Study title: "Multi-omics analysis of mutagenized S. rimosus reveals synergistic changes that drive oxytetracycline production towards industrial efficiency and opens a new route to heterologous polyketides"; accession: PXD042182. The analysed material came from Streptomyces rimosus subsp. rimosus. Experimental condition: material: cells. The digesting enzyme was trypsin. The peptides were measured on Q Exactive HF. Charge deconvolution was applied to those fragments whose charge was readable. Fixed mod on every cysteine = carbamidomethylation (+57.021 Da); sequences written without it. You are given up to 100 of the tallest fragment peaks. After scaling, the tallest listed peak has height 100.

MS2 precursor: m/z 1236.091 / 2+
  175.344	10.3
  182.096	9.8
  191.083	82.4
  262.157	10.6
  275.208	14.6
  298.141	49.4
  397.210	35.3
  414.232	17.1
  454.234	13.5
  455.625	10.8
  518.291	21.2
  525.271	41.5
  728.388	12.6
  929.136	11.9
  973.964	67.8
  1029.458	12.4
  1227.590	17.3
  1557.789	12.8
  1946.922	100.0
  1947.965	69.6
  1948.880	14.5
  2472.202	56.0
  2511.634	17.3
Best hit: APEVQPSTGTGGANAASGGSQQAGDKK [60%]
Measured neutral mass: 2470.167 Da
Peak identities:
275.21	y2
298.14	b3
397.21	b4
454.23	internal PEVQ
518.29	y5
525.27	b5
973.96	y22(2+)
1227.59	p-17(2+)
1946.92	y22